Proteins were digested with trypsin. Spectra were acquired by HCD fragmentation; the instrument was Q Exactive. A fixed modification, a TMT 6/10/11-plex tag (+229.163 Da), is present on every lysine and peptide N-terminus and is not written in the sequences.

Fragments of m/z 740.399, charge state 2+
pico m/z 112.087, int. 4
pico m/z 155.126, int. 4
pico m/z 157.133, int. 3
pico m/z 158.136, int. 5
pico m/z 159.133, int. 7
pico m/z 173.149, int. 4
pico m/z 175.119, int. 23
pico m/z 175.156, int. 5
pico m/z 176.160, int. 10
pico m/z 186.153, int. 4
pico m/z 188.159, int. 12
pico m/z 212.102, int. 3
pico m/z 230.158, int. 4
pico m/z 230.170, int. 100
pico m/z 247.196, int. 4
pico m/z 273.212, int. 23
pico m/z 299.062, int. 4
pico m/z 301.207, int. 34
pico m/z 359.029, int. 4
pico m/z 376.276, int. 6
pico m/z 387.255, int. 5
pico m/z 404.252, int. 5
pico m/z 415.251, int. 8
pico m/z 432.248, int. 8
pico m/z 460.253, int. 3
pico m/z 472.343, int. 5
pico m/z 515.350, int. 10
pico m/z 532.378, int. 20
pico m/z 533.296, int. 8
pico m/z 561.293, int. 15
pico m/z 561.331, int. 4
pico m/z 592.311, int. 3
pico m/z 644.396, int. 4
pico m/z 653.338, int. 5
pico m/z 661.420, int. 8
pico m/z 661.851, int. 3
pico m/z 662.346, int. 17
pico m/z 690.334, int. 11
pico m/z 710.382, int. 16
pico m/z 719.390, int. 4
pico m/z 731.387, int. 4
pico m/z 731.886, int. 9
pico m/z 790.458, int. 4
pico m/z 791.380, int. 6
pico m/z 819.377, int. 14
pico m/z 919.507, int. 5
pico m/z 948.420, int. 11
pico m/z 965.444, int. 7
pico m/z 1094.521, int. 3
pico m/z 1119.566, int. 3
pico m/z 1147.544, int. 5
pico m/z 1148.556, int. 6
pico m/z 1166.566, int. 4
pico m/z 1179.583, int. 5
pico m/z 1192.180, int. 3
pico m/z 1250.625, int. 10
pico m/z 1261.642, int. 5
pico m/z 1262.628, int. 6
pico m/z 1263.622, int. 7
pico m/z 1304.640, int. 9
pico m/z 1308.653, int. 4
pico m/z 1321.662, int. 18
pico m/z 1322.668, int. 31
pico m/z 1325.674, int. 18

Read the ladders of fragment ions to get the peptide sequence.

The precursor m/z of 740.399 at charge 2+ translates to a neutral mass of 1478.783 Da.

Starting from water plus a proton (19.018), the y series reads from the C-terminus:
y1 175.119: +156.101 = R
y2 532.378: +357.259 = K(+229.16)
y3 661.420: +129.042 = E
y4 790.458: +129.038 = E
y5 919.507: +129.049 = E
y7 1179.583: +260.076 = a gap that fits E + M (order open)
From the final y ion to the whole peptide (MH+): 300.21 = A with the terminal +229.16

Take a proton (1.007) as the start and read the b series from the N-terminus:
b1 301.207: +300.200 = A with the terminal +229.16
b2 432.248: +131.041 = M
b3 561.293: +129.045 = E
b4 690.334: +129.041 = E
b5 819.377: +129.043 = E
b6 948.420: +129.043 = E
From the last b ion to the whole peptide (MH+, less water): 513.36 = a gap that fits K(+229.16) + R (order open)

Result: AMEEEEKR, 1478.780 Da (calculated).

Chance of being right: 0.99
Interpreted peaks:
  112.087 imm. R-NH3
  175.119 y1
  230.170 whole tag
  273.212 a1
  301.207 b1
  404.252 a2
  432.248 b2
  460.253 y5(2+)
  515.350 y2-NH3
  532.378 y2
  533.296 a3
  561.293 b3
  644.396 y3-NH3
  653.338 b7(2+)
  661.420 y3
  690.334 b4
  731.387 parent-H2O(2+)
  731.886 parent-NH3(2+)
  790.458 y4
  791.380 a5
  819.377 b5
  919.507 y5
  948.420 b6
  1179.583 y7